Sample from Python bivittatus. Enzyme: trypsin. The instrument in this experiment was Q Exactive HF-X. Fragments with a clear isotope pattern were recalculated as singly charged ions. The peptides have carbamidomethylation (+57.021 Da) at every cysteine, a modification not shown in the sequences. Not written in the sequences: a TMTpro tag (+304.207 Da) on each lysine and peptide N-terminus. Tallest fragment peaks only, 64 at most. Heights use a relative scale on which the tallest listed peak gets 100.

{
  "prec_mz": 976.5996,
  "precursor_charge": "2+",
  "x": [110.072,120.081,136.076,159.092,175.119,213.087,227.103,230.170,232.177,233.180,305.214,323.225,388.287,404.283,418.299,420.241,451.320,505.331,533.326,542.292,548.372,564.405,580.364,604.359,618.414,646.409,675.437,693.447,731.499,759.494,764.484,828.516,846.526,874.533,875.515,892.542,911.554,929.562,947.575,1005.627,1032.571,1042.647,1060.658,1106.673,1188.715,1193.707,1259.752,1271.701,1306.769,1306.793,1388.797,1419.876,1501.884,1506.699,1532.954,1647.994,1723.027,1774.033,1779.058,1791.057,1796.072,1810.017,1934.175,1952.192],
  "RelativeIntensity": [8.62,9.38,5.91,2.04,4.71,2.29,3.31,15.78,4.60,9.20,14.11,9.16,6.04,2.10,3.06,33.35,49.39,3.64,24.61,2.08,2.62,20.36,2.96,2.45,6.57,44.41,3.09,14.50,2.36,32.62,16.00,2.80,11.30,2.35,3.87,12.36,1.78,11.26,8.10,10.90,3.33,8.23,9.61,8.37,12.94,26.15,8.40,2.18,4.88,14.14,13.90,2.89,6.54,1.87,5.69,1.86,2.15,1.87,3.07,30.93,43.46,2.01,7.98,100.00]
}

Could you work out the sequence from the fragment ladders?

Precursor neutral mass is 1951.185 Da (m/z 976.5996, charge state 2+).

y series, C-terminal end first, starting from the mass of water plus a proton (19.018):
y1 451.320: +432.302 = K(+304.21)
y2 564.405: +113.085 = L/I
y3 693.447: +129.042 = E
y4 764.484: +71.037 = A
y5 892.542: +128.058 = Q
y6 1005.627: +113.085 = L/I
y7 1106.673: +101.046 = T
y8 1193.707: +87.034 = S
y9 1306.793: +113.086 = L/I
y10 1419.876: +113.083 = L/I
y11 1532.954: +113.078 = L/I
What is left from the last y ion to MH+: 419.24 = D with the terminal +304.21

b fragments, read from the N-terminus, starting with one proton (1.007):
b1 420.241: +419.234 = D with the terminal +304.21
b2 533.326: +113.085 = L/I
b3 646.409: +113.083 = L/I
b4 759.494: +113.085 = L/I
b5 846.526: +87.032 = S
b6 947.575: +101.049 = T
b7 1060.658: +113.083 = L/I
b8 1188.715: +128.057 = Q
b9 1259.752: +71.037 = A
b10 1388.797: +129.045 = E
b11 1501.884: +113.087 = L/I
Step from the final b ion to the whole peptide (MH+ - H2O): 432.30 = K(+304.21)

With a calculated mass of 1951.185 Da, DLLISTLQAELK is the matched peptide. The mass differences alone cannot distinguish L from I.

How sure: very high
Ions assigned: 451.320: y1 | 564.405: y2 | 693.447: y3 | 764.484: y4 | 892.542: y5 | 1005.627: y6 | 1106.673: y7 | 1193.707: y8 | 1306.793: y9 | 1419.876: y10 | 1532.954: y11 | 420.241: b1 | 533.326: b2 | 646.409: b3 | 759.494: b4 | 846.526: b5 | 947.575: b6 | 1060.658: b7 | 1188.715: b8 | 1259.752: b9 | 1388.797: b10 | 1501.884: b11 | 675.437: y3-H2O | 874.533: y5-H2O | 875.515: y5-NH3 | 828.516: b5-H2O | 929.562: b6-H2O | 1042.647: b7-H2O | 505.331: a2 | 618.414: a3 | 731.499: a4 | 1952.192: precursor | 305.214: tag ion